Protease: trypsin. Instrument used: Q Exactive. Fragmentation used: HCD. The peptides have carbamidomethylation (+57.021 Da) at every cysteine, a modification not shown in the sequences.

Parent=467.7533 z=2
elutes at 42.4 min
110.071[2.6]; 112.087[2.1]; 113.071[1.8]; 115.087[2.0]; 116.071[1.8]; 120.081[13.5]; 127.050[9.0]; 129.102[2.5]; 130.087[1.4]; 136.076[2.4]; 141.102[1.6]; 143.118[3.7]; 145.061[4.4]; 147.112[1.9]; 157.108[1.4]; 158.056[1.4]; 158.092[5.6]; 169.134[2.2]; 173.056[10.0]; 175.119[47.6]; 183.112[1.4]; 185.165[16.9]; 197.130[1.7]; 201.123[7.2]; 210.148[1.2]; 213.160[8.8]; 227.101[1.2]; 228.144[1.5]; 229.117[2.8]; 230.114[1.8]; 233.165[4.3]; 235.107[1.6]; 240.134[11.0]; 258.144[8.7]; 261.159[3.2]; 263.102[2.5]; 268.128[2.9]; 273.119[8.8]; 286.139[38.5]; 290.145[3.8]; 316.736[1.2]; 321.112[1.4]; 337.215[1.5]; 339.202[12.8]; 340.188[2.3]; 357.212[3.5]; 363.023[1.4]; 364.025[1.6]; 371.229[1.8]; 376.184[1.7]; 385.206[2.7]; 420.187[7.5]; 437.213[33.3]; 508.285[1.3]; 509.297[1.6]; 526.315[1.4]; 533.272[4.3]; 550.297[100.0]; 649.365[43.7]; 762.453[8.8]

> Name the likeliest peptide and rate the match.
1. GDLVLFDR (confidence 0.99)

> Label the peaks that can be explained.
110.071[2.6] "none"; 112.087[2.1] "immonium R-NH3"; 113.071[1.8] "none"; 115.087[2.0] "none"; 116.071[1.8] "none"; 120.081[13.5] "immonium F"; 127.050[9.0] "none"; 129.102[2.5] "none"; 130.087[1.4] "none"; 136.076[2.4] "none"; 141.102[1.6] "none"; 143.118[3.7] "none"; 145.061[4.4] "a2"; 147.112[1.9] "none"; 157.108[1.4] "y1-H2O"; 158.056[1.4] "none"; 158.092[5.6] "y1-NH3"; 169.134[2.2] "none"; 173.056[10.0] "b2"; 175.119[47.6] "y1"; 183.112[1.4] "none"; 185.165[16.9] "internal LV-CO"; 197.130[1.7] "none"; 201.123[7.2] "internal DL-CO"; 210.148[1.2] "none"; 213.160[8.8] "internal LV"; 227.101[1.2] "none"; 228.144[1.5] "none"; 229.117[2.8] "internal DL"; 230.114[1.8] "none"; 233.165[4.3] "internal LF-CO"; 235.107[1.6] "internal FD-CO"; 240.134[11.0] "none"; 258.144[8.7] "a3"; 261.159[3.2] "internal LF"; 263.102[2.5] "internal FD"; 268.128[2.9] "b3-H2O"; 273.119[8.8] "y2-NH3"; 286.139[38.5] "b3"; 290.145[3.8] "y2"; 316.736[1.2] "none"; 321.112[1.4] "none"; 337.215[1.5] "none"; 339.202[12.8] "none"; 340.188[2.3] "none"; 357.212[3.5] "a4"; 363.023[1.4] "none"; 364.025[1.6] "none"; 371.229[1.8] "none"; 376.184[1.7] "internal LFD"; 385.206[2.7] "b4"; 420.187[7.5] "y3-NH3"; 437.213[33.3] "y3"; 508.285[1.3] "none"; 509.297[1.6] "none"; 526.315[1.4] "none"; 533.272[4.3] "y4-NH3"; 550.297[100.0] "y4"; 649.365[43.7] "y5"; 762.453[8.8] "y6"

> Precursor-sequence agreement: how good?
A theoretical m/z of 467.7533 puts the error at +0.1 ppm.

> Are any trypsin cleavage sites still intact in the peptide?
Zero.